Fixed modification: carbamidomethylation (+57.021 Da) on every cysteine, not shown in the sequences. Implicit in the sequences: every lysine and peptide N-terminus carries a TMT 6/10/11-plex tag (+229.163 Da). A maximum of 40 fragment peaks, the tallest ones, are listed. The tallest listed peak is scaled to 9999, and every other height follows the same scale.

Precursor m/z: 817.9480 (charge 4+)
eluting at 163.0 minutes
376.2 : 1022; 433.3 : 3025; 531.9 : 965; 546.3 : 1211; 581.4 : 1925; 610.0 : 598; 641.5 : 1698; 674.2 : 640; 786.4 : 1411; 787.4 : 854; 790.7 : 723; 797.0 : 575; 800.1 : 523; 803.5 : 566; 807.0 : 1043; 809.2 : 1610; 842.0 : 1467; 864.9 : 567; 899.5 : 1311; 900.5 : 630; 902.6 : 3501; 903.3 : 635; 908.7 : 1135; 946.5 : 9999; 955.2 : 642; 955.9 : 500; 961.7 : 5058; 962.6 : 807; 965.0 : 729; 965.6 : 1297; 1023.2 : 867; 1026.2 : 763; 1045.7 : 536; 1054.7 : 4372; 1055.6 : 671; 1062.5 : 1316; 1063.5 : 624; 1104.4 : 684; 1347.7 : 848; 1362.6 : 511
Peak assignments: 376.2 -> y1 +K; 433.3 -> y2 +G; 546.3 -> y3 +L; 803.5 -> y6 +GSL; 807.0 -> y13²⁺; 961.7 -> y16²⁺ +PLV; 1026.2 -> y17²⁺ +E; 1054.7 -> y18²⁺ +G; 1104.4 -> y19²⁺ +V; 899.5 -> b6; 1062.5 -> b7 +Y; 531.9 -> b7²⁺; 581.4 -> b8²⁺ +V; 1347.7 -> b10 +GE; 1023.2 -> b16²⁺; 1362.6 -> b23²⁺; 786.4 -> y6-NH3; 641.5 -> y16³⁺ or y4-H2O; 787.4 -> y6-NH3 M+1; 900.5 -> b6 M+1; 1063.5 -> b7 M+1
Candidates:
1. QLIEEGYVGEPLVCEVQVHGGSLLGK (confidence 90%)
Modified residues: only the fixed ones
Molecular formula: C140[13C]8H240N34[15N]2O44S
Calculated mass: 3267.7579 Da
Precursor mass error: +1.5 ppm
Share of listed intensity explained: 53%
Cleavages seen: 11 of 25
Protein: Glucose-fructose oxidoreductase domain-containing protein 1 (GFOD1, Q9NXC2)
Taxon: Homo sapiens
Order not fixed by the main ion series: Q1-G6, P11-V13, C14-V16, Q17-G20, G21-L23

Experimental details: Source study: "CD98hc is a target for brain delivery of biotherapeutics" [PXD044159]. Sampled organism(s): Homo sapiens. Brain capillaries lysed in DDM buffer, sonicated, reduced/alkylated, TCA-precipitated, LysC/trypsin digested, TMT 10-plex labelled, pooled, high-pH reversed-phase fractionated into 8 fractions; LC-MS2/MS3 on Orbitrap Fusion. The peptides result from digestion with trypsin. The measurements used Orbitrap Fusion as the mass spectrometer and CID for fragmentation. Expect fragment mass errors of up to 0.5 m/z.